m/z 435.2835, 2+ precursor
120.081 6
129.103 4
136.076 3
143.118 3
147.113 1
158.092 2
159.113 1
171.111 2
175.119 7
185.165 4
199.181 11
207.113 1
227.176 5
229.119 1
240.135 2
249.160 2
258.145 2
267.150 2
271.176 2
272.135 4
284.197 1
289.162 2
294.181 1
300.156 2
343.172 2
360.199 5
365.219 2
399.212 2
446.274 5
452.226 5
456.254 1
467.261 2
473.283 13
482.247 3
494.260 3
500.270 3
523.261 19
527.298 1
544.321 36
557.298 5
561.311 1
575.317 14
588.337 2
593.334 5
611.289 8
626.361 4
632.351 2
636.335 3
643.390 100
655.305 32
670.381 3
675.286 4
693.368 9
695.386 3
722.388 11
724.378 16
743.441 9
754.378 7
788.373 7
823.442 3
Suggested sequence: LIVALANR, near certain
Mods: none | Share of listed intensity explained: 48% | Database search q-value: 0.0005 | Observed mass: 868.552 Da | Order not shown by the fragments: none
Labelled peaks: 143.118 -> internal VA-CO | 158.092 -> y1-NH3 | 171.111 -> internal VA | 175.119 -> y1 | 199.181 -> a2 | 227.176 -> b2 | 272.135 -> y2-NH3 | 284.197 -> internal IVA | 289.162 -> y2 | 343.172 -> y3-NH3 | 360.199 -> y3 | 456.254 -> y4-NH3 | 473.283 -> y4 | 527.298 -> y5-NH3 | 544.321 -> y5 | 626.361 -> y6-NH3 | 643.390 -> y6

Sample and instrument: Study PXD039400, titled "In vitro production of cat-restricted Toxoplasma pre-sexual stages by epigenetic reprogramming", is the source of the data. Organisms in this study: Homo sapiens and Toxoplasma gondii RH. Experimental condition: strain: RH AP2XII-1 mAID / AP2XI-2 mAID; material: infected human foreskin fibroblast cells; genotype: AP2XII-1 and AP2XI-2 conditional double knockdown (auxin-inducible degron); treatment: indole-3-acetic acid (AP2 depletion); time: 48 h; medium: DMEM with 10% fetal bovine serum. The enzyme used for digestion was trypsin. Measured on Q Exactive HF.